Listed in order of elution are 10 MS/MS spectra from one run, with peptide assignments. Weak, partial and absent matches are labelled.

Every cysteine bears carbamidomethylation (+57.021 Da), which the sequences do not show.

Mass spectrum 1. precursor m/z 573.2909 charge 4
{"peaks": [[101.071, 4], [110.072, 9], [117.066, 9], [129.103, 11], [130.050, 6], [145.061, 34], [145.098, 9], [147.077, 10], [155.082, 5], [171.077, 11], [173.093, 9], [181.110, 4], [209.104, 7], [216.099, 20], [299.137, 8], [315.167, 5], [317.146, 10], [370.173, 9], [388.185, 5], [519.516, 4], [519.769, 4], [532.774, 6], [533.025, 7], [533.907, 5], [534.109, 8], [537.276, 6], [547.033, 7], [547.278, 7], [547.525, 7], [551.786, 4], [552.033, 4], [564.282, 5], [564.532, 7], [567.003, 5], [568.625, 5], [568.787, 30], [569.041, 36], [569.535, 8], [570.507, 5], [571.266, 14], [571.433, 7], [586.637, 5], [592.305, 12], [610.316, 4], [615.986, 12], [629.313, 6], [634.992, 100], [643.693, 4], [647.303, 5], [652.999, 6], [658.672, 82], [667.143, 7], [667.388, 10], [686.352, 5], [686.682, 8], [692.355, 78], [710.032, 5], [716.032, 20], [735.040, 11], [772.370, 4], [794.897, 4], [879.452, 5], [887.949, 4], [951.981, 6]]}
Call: SGATAGAAGGRGKGAYQDRDKPAQ
Match probability: 90%
Other possibilities: n/a
Mass error: +5.9 ppm
Protein match: T-complex protein 1 subunit delta (CCT4, P50991)
Residues: 9-32
Order not shown by the fragments: G9-K21, P22-A23
Marked peaks:
- 147.08: y1
- 315.17: y3
- 568.63: y16^3
- 887.95: y17^2
- 592.31: y17^3
- 615.99: y18^3
- 951.98: y19^2
- 634.99: y19^3
- 658.67: y20^3
- 692.36: y21^3
- 519.52: y21^4
- 716.03: y22^3
- 537.28: y22^4
- 735.04: y23^3
- 145.06: b2
- 216.10: b3
- 317.15: b4
- 388.19: b5
- 130.05: y1-17
- 299.14: b4-18
- 370.17: b5-18
- 117.07: a2
- 568.79: precursor-18^4
- 145.10: internal-AT-28
- 155.08: internal-AT-18
- 173.09: internal-AT
- 101.07: imm. Q
- 519.77: y21^4 13C
- 569.04: precursor-18^4 13C

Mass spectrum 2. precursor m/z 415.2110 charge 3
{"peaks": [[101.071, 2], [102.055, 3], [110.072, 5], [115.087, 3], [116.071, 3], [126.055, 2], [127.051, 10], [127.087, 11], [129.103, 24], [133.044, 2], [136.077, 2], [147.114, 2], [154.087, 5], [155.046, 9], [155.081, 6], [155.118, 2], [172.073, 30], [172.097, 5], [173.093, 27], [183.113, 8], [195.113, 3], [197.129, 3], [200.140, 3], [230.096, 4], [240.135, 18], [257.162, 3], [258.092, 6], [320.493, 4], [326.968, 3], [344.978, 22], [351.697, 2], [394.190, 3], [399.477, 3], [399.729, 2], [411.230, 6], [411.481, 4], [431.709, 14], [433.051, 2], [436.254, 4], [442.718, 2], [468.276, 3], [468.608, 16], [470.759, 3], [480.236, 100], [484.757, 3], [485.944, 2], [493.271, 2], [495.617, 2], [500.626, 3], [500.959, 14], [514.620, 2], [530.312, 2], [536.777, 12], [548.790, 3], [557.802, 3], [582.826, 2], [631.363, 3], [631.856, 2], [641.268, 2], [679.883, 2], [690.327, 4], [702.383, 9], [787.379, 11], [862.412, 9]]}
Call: GNIPCGSKEKPG
Match probability: 90%
Other possibilities: n/a
Mass error: +6.8 ppm
Protein match: Kallikrein-6 (KLK6, Q92876)
Residues: 214-225
Order not shown by the fragments: G1-N2, G6-K10, P11-G12
Marked peaks:
- 173.09: y2
- 702.38: y7
- 351.70: y7^2
- 862.41: y8
- 431.71: y8^2
- 480.24: y9^2
- 320.49: y9^3
- 536.78: y10^2
- 172.07: b2
- 155.08: y2-18
- 155.05: b2-17
- 257.16: a3
- 230.10: internal-PC-28
- 258.09: internal-PC
- 102.06: imm. E
- 133.04: imm. C(cam)

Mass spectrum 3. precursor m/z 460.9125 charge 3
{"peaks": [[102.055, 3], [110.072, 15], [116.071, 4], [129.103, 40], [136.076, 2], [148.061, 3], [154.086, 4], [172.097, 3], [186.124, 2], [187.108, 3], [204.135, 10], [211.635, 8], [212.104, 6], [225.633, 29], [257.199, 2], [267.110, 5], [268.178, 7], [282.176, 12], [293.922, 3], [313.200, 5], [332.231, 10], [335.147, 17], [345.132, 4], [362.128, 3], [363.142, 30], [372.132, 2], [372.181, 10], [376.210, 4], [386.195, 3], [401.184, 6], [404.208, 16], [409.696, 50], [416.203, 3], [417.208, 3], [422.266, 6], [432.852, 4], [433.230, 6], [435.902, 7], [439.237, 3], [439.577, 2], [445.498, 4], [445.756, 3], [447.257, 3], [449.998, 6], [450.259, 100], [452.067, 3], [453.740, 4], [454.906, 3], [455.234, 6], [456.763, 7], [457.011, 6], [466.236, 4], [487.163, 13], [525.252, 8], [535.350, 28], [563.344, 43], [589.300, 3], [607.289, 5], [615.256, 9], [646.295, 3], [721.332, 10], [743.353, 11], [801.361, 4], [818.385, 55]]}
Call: RGVHIPNCDKKG
Match probability: 99%
Other possibilities: n/a
Mass error: +4.7 ppm
Protein match: Insulin-like growth factor-binding protein 3 (IGFBP3, P17936)
Residues: 233-244
Order not shown by the fragments: R1-V3, K11-G12
Marked peaks:
- 204.14: y2
- 332.23: y3
- 447.26: y4
- 607.29: y5
- 721.33: y6
- 818.39: y7
- 409.70: y7^2
- 466.24: y8^2
- 313.20: b3
- 450.26: b4
- 225.63: b4^2
- 563.34: b5
- 282.18: b5^2
- 525.25: b9^2
- 589.30: b10^2
- 186.12: y2-18
- 187.11: y2-17
- 801.36: y7-17
- 401.18: y7-17^2
- 433.23: b4-17
- 422.27: a4
- 535.35: a5
- 454.91: precursor-18^3
- 455.23: precursor-17^3
- 212.10: internal-PN
- 257.20: internal-KK
- 372.13: internal-PNC
- 487.16: internal-PNCD
- 615.26: internal-PNCDK
- 743.35: internal-PNCDKK
- 110.07: imm. H

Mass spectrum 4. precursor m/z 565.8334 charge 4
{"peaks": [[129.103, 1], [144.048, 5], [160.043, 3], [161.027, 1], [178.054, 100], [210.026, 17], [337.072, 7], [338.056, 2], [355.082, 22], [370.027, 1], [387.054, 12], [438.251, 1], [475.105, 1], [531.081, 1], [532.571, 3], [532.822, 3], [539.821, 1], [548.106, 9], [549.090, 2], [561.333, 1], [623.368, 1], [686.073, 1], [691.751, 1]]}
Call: TSSSRAVVVKKIETRDGKLVS
Match probability: 60%
Other possibilities: another sequence or form (40%)
Marked peaks:
- 438.25: y8^2
- 623.37: y11^2
- 686.07: b19^3
- 561.33: precursor-18^4

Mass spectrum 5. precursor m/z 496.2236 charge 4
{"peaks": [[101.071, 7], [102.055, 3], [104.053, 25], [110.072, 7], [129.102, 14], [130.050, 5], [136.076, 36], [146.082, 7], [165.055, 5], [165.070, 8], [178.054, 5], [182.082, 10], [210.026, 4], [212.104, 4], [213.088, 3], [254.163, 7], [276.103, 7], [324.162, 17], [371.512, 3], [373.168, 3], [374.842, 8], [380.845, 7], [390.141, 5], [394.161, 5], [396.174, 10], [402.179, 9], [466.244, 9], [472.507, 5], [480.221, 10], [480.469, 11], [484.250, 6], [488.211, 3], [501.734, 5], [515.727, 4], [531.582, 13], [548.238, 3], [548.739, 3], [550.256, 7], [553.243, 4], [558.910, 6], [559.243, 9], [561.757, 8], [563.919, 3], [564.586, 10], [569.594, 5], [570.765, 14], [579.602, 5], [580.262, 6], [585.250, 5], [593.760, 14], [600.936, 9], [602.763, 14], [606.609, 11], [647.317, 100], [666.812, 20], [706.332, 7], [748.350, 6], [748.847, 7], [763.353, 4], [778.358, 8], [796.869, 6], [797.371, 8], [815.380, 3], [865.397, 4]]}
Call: M[Oxidation]QNPYSRHSSMPRPDY
Match probability: 99%
Other possibilities: n/a
Mass error: +4.1 ppm
Protein match: Mucin-13 (MUC13, Q9H3R2)
Residues: 497-512
Order not shown by the fragments: M1-Q2, S6-H8, P12-R13, P14-D15
Marked peaks:
- 182.08: y1
- 394.16: y3
- 647.32: y5
- 324.16: y5^2
- 778.36: y6
- 865.40: y7
- 666.81: y11^2
- 748.35: y12^2
- 796.87: y13^2
- 531.58: y13^3
- 569.59: y14^3
- 276.10: b2
- 390.14: b3
- 515.73: b8^2
- 559.24: b9^2
- 373.17: b9^3
- 602.76: b10^2
- 402.18: b10^3
- 600.94: b15^3
- 212.10: b2-64
- 593.76: b10-18^2
- 480.22: precursor-64^4
- 213.09: internal-PD
- 254.16: internal-PR
- 466.24: internal-PRPD
- 101.07: imm. Q
- 104.05: imm. M
- 110.07: imm. H
- 136.08: imm. Y
- 480.47: precursor-64^4 13C
- 748.85: y12^2 13C
- 797.37: y13^2 13C

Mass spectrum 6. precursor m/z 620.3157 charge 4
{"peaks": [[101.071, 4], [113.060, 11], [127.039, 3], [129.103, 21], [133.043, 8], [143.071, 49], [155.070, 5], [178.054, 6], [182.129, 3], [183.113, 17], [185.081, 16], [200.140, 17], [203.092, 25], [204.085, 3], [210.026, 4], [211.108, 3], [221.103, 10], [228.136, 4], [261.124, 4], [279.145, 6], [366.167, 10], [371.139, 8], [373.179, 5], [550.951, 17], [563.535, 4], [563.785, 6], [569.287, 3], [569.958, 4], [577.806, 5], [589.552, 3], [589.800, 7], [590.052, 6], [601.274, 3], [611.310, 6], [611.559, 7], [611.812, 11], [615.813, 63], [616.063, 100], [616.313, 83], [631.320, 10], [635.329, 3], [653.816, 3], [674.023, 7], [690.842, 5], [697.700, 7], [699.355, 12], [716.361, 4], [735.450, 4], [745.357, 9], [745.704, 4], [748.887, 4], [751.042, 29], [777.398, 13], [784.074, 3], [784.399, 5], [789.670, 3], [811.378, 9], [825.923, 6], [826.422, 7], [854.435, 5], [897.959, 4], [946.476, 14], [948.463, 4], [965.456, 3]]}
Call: QVCAKPSGPGVQDCMKKLKPYS
Match probability: 99%
Other possibilities: n/a
Mass error: +4.3 ppm
Protein match: C-C motif chemokine 15 (CCL15, Q16663)
Residues: 91-112
Order not shown by the fragments: C14-K16, K17-K19, P20-S22
Marked peaks:
- 366.17: y3
- 735.45: y6
- 577.81: y9^2
- 635.33: y10^2
- 699.36: y11^2
- 748.89: y12^2
- 777.40: y13^2
- 825.92: y14^2
- 550.95: y14^3
- 854.44: y15^2
- 569.96: y15^3
- 897.96: y16^2
- 946.48: y17^2
- 631.32: y17^3
- 674.02: y18^3
- 697.70: y19^3
- 751.04: y20^3
- 563.54: y20^4
- 784.07: y21^3
- 228.14: b2
- 690.84: y11-17^2
- 211.11: b2-17
- 371.14: b3-17
- 569.29: b5-18
- 811.38: b8-17
- 965.46: b10-17
- 653.82: b13-18^2
- 101.07: a1
- 200.14: a2
- 615.81: precursor-18^4
- 616.06: precursor-17^4
- 261.12: internal-PY
- 133.04: imm. C(cam)
- 563.79: y20^4 13C
- 616.31: precursor-17^4 13C
- 826.42: y14^2 13C

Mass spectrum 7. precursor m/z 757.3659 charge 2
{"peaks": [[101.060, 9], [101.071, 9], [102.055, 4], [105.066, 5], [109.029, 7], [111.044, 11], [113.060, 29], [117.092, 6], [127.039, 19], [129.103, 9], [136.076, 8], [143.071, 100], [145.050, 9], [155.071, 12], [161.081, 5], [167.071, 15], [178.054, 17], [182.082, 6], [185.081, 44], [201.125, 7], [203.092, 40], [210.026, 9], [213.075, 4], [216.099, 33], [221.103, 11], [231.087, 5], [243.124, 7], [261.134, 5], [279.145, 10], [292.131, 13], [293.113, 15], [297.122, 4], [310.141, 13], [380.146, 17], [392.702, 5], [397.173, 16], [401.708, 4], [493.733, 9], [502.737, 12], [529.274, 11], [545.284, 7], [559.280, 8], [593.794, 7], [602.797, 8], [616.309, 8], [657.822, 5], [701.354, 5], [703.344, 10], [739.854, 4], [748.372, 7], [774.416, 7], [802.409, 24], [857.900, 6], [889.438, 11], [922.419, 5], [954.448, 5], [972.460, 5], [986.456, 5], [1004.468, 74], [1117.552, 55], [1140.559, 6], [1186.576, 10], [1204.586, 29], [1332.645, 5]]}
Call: ARDSVSSVSDISQY
Match probability: 99%
Other possibilities: n/a
Mass error: +7.7 ppm
Protein match: Epidermal growth factor receptor kinase substrate 8 (EPS8, Q12929)
Residues: 52-65
Order not shown by the fragments: A1-V5
Marked peaks:
- 182.08: y1
- 310.14: y2
- 397.17: y3
- 529.27: b5
- 616.31: b6
- 703.34: b7
- 802.41: b8
- 401.71: b8^2
- 889.44: b9
- 1004.47: b10
- 502.74: b10^2
- 1117.55: b11
- 559.28: b11^2
- 1204.59: b12
- 602.80: b12^2
- 1332.65: b13
- 292.13: y2-18
- 293.11: y2-17
- 380.15: y3-17
- 392.70: b8-18^2
- 986.46: b10-18
- 493.73: b10-18^2
- 1186.58: b12-18
- 593.79: b12-18^2
- 657.82: b13-18^2
- 774.42: a8
- 201.13: internal-IS
- 216.10: internal-SQ
- 101.07: imm. Q
- 136.08: imm. Y

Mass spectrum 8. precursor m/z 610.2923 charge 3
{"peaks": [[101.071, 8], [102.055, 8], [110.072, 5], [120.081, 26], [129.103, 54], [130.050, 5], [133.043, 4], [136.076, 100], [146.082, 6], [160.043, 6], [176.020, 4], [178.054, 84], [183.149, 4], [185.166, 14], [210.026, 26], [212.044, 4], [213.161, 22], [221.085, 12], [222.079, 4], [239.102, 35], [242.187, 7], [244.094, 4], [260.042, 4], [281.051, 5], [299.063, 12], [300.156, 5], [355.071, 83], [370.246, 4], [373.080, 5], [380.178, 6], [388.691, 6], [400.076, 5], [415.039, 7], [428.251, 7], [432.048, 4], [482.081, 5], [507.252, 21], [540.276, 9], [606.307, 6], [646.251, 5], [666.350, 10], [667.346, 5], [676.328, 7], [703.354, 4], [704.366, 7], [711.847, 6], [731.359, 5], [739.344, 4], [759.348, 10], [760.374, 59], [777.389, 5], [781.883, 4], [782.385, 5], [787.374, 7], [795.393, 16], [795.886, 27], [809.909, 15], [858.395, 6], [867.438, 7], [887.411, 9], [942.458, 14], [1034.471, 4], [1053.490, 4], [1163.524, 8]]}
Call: IKQNCDQFEKLGEYG
Match probability: 99%
Other possibilities: n/a
Mass error: +4.9 ppm
Protein match: Albumin (ALB, P02769)
Residues: 411-425
Order not shown by the fragments: N4-D6, K10-G12, Y14-G15
Marked peaks:
- 239.10: y2
- 666.35: y6
- 795.39: y7
- 942.46: y8
- 858.40: y14^2
- 242.19: b2
- 370.25: b3
- 759.35: b6
- 380.18: b6^2
- 887.41: b7
- 1034.47: b8
- 1163.52: b9
- 731.36: b12^2
- 795.89: b13^2
- 777.39: y7-18
- 1053.49: y9-17
- 787.37: b13-17^2
- 300.16: internal-LGE
- 428.25: internal-EKLG
- 101.07: imm. Q
- 102.06: imm. E
- 120.08: imm. F
- 133.04: imm. C(cam)
- 136.08: imm. Y

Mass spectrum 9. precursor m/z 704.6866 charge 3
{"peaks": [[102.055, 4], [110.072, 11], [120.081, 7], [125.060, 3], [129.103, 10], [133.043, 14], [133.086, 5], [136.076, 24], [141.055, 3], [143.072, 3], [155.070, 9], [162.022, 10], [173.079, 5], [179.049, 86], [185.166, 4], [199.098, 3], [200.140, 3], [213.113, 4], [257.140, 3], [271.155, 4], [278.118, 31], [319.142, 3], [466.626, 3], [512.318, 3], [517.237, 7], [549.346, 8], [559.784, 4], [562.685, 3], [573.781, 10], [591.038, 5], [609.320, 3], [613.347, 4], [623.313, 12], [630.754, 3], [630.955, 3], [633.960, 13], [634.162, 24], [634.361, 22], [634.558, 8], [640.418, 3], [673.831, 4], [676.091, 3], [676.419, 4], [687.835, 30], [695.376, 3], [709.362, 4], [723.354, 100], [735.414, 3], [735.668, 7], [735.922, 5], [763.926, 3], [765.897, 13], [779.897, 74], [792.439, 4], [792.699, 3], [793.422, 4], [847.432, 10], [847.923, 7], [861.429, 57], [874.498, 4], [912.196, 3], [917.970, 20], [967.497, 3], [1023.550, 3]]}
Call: VNQHLCGSHLVEALYLVC
Match probability: 99%
Other possibilities: n/a
Mass error: +4.1 ppm
Order not shown by the fragments: V1-H9
Marked peaks:
- 179.05: y1
- 278.12: y2
- 517.24: b9^2
- 573.78: b10^2
- 623.31: b11^2
- 687.84: b12^2
- 723.35: b13^2
- 779.90: b14^2
- 861.43: b15^2
- 917.97: b16^2
- 967.50: b17^2
- 102.06: imm. E
- 110.07: imm. H
- 133.04: imm. C(cam)
- 136.08: imm. Y

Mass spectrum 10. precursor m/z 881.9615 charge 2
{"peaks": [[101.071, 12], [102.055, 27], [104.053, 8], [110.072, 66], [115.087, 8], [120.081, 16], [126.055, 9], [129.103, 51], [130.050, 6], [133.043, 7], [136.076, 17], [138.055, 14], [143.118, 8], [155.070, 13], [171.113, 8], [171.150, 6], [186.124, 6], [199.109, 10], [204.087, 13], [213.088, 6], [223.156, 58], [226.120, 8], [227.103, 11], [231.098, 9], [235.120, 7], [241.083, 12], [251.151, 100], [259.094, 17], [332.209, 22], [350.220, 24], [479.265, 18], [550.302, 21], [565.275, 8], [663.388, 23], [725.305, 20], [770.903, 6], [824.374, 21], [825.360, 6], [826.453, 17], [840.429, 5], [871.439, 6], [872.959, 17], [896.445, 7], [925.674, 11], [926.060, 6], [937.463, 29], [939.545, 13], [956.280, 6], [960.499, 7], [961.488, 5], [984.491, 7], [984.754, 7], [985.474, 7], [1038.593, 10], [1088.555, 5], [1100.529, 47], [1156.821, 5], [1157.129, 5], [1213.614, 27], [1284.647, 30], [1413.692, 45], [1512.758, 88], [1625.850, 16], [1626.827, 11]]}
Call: HLVEALYLVCGERGF
Match probability: 90%
Other possibilities: n/a
Mass error: +12.0 ppm
Order not shown by the fragments: G11-R13, G14-F15
Marked peaks:
- 565.28: y5
- 725.31: y6
- 824.37: y7
- 937.46: y8
- 1100.53: y9
- 1213.61: y10
- 1284.65: y11
- 1413.69: y12
- 1512.76: y13
- 1625.85: y14
- 251.15: b2
- 350.22: b3
- 479.27: b4
- 550.30: b5
- 663.39: b6
- 826.45: b7
- 939.55: b8
- 1038.59: b9
- 770.90: b13^2
- 332.21: b3-18
- 223.16: a2
- 872.96: precursor-18^2
- 102.06: imm. E
- 110.07: imm. H
- 120.08: imm. F
- 133.04: imm. C(cam)
- 136.08: imm. Y

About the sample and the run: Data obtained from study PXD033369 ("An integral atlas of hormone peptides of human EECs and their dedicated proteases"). This sample is of Homo sapiens origin. The sample: genotype: wild type. No enzymatic digestion preceded the measurement of these peptides. Acquired on Orbitrap Exploris 480.